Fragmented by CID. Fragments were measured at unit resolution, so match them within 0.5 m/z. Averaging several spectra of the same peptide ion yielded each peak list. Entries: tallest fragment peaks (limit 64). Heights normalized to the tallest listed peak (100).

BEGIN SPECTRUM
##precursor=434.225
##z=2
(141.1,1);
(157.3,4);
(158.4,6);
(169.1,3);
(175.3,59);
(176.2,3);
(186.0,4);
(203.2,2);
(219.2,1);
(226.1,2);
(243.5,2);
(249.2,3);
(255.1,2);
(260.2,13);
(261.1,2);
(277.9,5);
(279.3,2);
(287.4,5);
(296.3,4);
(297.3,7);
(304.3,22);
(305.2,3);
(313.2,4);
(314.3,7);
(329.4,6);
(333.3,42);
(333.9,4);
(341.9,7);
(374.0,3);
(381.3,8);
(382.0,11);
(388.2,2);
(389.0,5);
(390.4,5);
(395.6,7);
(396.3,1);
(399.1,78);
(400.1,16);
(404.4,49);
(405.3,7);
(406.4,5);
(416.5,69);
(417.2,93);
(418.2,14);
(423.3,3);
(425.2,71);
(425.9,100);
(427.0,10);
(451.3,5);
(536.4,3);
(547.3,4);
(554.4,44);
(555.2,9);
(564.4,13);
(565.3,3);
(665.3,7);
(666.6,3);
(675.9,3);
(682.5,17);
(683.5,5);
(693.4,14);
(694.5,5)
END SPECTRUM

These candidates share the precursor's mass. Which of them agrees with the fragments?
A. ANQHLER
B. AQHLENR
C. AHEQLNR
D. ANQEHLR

A. The b and y ions that match come to 14 for A, 5 for B, 3 for C and 10 for D.

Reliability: firm, 99%
Identified fragments: 175.3 y(1), 304.3 y(2), 417.2 y(3), 554.4 y(4), 682.5 y(5), 399.1 y(6)²⁺, 314.3 b(3), 451.3 b(4), 564.4 b(5), 693.4 b(6), 157.3 y(1)-H2O, 169.1 b(2)-NH3, 296.3 b(3)-H2O, 297.3 b(3)-NH3, 547.3 b(5)-NH3, 423.3 a(4), 425.2 precursor-H2O²⁺, 418.2 y(3) isotope, 565.3 b(5) isotope, 683.5 y(5) isotope, 694.5 b(6) isotope